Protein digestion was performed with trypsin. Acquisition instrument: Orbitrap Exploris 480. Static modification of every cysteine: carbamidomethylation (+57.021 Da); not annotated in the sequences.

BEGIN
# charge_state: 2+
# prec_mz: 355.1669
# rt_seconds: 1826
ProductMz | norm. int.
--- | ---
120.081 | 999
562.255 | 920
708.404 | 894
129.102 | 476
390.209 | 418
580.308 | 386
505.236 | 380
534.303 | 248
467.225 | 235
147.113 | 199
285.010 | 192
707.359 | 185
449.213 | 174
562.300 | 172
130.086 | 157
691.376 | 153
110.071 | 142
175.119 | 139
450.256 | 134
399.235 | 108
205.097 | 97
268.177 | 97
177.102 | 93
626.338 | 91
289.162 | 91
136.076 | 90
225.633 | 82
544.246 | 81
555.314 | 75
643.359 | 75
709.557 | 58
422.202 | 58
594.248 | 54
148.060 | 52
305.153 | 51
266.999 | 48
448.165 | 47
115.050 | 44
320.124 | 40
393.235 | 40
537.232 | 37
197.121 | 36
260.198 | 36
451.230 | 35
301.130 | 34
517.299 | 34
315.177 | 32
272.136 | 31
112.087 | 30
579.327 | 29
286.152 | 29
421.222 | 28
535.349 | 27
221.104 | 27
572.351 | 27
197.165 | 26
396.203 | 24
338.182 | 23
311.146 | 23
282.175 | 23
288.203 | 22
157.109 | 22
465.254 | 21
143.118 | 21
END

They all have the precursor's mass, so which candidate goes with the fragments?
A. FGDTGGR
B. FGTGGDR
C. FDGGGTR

FGDTGGR, option A.

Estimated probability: 95%
Peaks accounted for: 112.09 imm. R-17 | 120.08 imm. F | 157.11 y1-18 | 175.12 y1 | 177.10 a2 | 205.10 b2 | 272.14 y3-17 | 289.16 y3 | 320.12 b3 | 390.21 y4 | 505.24 y5 | 544.25 y6-18 | 562.26 y6